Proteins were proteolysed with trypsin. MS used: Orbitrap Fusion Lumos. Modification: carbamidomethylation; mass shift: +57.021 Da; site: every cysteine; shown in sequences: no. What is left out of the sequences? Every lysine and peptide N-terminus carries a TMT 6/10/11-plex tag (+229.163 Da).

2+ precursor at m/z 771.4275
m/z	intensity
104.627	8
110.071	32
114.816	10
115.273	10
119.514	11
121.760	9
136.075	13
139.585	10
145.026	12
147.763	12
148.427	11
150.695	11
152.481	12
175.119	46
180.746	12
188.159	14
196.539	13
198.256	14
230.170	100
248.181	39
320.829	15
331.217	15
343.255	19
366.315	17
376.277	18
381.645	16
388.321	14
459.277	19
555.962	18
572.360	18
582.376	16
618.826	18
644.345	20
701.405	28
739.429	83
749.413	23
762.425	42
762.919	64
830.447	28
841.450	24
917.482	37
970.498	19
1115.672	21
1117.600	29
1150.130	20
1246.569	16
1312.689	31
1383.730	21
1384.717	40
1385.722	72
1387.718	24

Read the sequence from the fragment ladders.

The 2+ precursor ion, m/z 771.4275, has neutral mass 1540.840 Da.

Reading the y ions from the C-terminus, with water plus a proton (19.018) as the start:
y1 175.119: +156.101 = R
y 841.450: +666.331 = residues not identified by this step
y 970.498: +129.048 = E
Remaining mass between the last y ion and MH+: 571.35 = a gap that could be R + W, after taking off the terminal +229.16

From a start of one proton (1.007), the b ions read from the N-terminal end:
b1 331.217: +330.210 = T with the terminal +229.16
b2 459.277: +128.060 = Q
b3 572.360: +113.083 = L/I
b4 701.405: +129.045 = E
b5 830.447: +129.042 = E
b6 917.482: +87.035 = S
b8 1117.600: +200.118 = a gap that could be L/I + S, or T + V
From the last b ion to the whole peptide (MH+, less water): 406.24 = residues not identified by this step

Given the precursor mass, the b ion at 1117.600 and the y ion at 175.119 break bonds that are 250.14 apart: a gap that could be H + L/I

That gives TQLEES<200.118><250.14>R; these steps do not settle the rest. I and L are not distinguished.

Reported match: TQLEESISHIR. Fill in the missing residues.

Gap 200.118 -> IS (200.116)
Gap 250.14 -> HI (250.143)
Its calculated mass is 1540.841 Da, and the precursor gives 1540.840.

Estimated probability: 0.99
Fragment annotation: 110.07: imm. H, 175.12: y1+, 230.17: whole tag, 331.22: b1+, 459.28: b2+, 572.36: b3+, 618.83: b9-H2O++, 701.41: b4+, 762.43: parent-H2O++, 762.92: parent-NH3++, 830.45: b5+, 841.45: y7+, 917.48: b6+, 970.50: y8+, 1117.60: b8+